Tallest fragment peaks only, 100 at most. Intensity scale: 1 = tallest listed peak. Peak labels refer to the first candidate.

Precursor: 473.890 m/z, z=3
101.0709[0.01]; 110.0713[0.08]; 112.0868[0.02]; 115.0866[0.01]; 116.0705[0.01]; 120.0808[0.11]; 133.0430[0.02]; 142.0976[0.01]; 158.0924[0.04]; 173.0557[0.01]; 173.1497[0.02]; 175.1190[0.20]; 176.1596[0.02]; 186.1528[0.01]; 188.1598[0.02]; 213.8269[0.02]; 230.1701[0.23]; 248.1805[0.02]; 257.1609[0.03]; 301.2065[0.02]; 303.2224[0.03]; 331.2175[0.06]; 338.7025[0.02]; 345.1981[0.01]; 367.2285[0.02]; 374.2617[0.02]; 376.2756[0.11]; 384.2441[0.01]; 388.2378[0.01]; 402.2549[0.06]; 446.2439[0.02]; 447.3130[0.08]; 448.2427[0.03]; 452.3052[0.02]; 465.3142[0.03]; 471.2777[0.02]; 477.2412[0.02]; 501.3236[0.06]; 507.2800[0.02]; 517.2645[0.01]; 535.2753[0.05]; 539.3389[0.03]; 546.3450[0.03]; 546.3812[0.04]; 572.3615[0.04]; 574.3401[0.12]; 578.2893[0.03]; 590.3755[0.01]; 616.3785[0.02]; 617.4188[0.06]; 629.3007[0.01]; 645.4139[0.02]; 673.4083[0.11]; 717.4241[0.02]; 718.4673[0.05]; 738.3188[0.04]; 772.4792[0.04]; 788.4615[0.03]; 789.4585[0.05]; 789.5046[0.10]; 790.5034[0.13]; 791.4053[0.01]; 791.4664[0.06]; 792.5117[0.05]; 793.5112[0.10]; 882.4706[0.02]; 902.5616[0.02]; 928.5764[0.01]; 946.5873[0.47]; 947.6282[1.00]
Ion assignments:
101.0709: imm Q
112.0868: imm R-NH3
120.0808: imm F
133.0430: imm C(cam)
158.0924: y_1-NH3
175.1190: y_1
230.1701: tag ion
301.2065: b_1
384.2441: b_2-CH4SO
448.2427: b_2
471.2777: b_3-CH4SO
477.2412: y_4
507.2800: a_3
517.2645: b_3-H2O
535.2753: b_3
578.2893: y_5
738.3188: y_6
Peptide call: [TMT6plex]-AM[Oxidation]SFC[Carbamidomethyl]TSQSR
Chance of being right: 0.90
PTMs: a TMT 6/10/11-plex tag on the N-terminus, oxidation on M2 and carbamidomethylation on C5; Molecular formula: C54[13C]4H95N16[15N]O20S2; Monoisotopic mass: 1418.6485 Da; Intensity explained: 21%; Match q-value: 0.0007; Neutral mass: 1418.648 Da

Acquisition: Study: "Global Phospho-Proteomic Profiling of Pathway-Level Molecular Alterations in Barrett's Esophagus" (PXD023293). Organism(s): Homo sapiens. Recorded for this sample: material: esophageal biopsy; multiplexed: Barrett's esophagus, paired adjacent normal and non-Barrett's control biopsies. Protease for the digest: trypsin. The instrument in this experiment was Q Exactive HF-X. These are deconvoluted peaks, so an ion of higher charge, the precursor included, can appear at its 1+ m/z.